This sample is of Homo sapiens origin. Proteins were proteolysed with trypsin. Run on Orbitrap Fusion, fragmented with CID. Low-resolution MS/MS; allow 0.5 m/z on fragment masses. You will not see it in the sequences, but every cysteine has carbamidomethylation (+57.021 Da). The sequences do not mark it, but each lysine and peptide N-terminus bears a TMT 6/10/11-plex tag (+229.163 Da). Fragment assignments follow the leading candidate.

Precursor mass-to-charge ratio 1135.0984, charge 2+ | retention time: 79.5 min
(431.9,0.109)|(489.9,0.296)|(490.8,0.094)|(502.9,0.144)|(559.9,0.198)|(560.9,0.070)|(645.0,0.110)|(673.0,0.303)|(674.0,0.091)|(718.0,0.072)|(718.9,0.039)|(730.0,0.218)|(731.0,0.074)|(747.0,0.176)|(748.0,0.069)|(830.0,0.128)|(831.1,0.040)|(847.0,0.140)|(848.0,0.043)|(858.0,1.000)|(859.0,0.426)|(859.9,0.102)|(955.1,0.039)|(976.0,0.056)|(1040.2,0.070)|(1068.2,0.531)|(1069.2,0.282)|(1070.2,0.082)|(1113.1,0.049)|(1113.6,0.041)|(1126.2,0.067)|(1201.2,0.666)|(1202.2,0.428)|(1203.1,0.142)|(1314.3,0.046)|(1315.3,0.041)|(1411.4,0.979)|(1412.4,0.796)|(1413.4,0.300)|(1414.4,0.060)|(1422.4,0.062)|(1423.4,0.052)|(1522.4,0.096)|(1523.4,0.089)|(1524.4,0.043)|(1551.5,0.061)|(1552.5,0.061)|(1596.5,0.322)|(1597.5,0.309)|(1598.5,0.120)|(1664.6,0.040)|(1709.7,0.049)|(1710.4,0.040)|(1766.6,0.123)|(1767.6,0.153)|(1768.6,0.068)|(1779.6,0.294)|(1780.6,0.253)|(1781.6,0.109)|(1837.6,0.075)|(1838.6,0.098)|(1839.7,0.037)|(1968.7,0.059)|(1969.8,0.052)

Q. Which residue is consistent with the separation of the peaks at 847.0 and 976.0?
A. It works out to 129.0, which fits glutamate (E) (residue mass 129.0).

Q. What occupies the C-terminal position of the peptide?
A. Arginine (R)

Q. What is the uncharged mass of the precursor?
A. M = (m/z − 1.00728) × 2 = 2268.182 Da.

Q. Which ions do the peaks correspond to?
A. 431.9 is b2 | 489.9 is y4 | 490.8 is y4 M+1 | 502.9 is b3 | 559.9 is b4 | 560.9 is b4 M+1 | 645.0 is a5 | 673.0 is b5 | 674.0 is b5 M+1 | 718.0 is y6 | 718.9 is y6 M+1 | 730.0 is b6 | 731.0 is b6 M+1 | 830.0 is y7-17 or a7 | 847.0 is y7 | 848.0 is y7 M+1 | 858.0 is b7 | 859.0 is b7 M+1 | 955.1 is b8 | 976.0 is y8 | 1040.2 is a9 | 1068.2 is b9 | 1069.2 is b9 M+1 | 1201.2 is y10 | 1202.2 is y10 M+1 | 1314.3 is y11 | 1315.3 is y11 M+1 | 1411.4 is y12 | 1412.4 is y12 M+1 | 1422.4 is b12 | 1423.4 is b12 M+1 | 1522.4 is y13-17 | 1523.4 is y13-17 M+1 | 1551.5 is b13 | 1552.5 is b13 M+1 | 1596.5 is y14 | 1597.5 is y14 M+1 | 1664.6 is b14 | 1709.7 is y15 | 1766.6 is y16 | 1767.6 is y16 M+1 | 1779.6 is b15 | 1780.6 is b15 M+1 | 1837.6 is y17 | 1838.6 is y17 M+1 | 1968.7 is y18 | 1969.8 is y18 M+1

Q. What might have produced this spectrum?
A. AMAGLGQPLPQEELDAMIR - confident, 99%

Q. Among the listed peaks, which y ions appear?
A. y4, y6, y7, y8, y10, y11, y12, y14, y15, y16, y17 and y18.